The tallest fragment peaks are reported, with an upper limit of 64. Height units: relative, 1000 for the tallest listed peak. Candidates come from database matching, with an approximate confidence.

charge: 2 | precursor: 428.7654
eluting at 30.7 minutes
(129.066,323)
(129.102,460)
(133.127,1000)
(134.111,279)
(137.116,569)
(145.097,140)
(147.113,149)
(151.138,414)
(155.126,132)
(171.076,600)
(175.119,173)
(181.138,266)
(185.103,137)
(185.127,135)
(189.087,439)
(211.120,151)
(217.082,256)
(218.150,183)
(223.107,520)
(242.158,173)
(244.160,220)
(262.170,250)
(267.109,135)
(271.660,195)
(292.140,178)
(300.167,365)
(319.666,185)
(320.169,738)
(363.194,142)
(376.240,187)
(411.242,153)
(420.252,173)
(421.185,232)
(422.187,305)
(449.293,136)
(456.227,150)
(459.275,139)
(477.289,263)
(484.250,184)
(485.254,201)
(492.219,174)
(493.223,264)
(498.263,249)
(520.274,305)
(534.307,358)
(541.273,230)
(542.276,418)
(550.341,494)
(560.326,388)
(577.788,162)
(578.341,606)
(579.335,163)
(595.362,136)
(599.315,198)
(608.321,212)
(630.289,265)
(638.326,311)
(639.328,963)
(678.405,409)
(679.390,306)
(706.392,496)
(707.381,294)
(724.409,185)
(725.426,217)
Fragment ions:
ion	m/z
y1+	151.138
b3+	376.240
b4+	477.289
b5+	578.341
b6+	706.392
y1-H2O+	133.127
y1-NH3+	134.111
y2-NH3+	262.170
b4-H2O+	459.275
b5-H2O+	560.326
a4+	449.293
a5+	550.341
a6+	678.405
precursor-NH3++	420.252
Peptide: R[Label:13C(6)]VNTTQK[Label:2H(4)] (0.99)
Modifications: a heavy SILAC label on R1 and a SILAC label on K7; Molecular formula: C28[13C]6H59[2H]4N13O12; Monoisotopic mass: 855.5172 Da; Explained intensity: 28%; Bonds covered: 4 of 6; Protein match: Large ribosomal subunit protein uL4 (RPL4, P36578); Position in protein: 114-120; Organism: Homo sapiens; Residues the ladder does not order: R1-N3

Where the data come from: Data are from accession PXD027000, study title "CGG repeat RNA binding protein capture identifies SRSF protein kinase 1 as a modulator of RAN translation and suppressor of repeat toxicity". The sample is from Homo sapiens. Sample conditions: strain: HEK293T; material: cells; extract: FLAG pull-down of PP7-tagged RNA. The sample was digested using trypsin. Instrument = Orbitrap Fusion; fragmentation = HCD.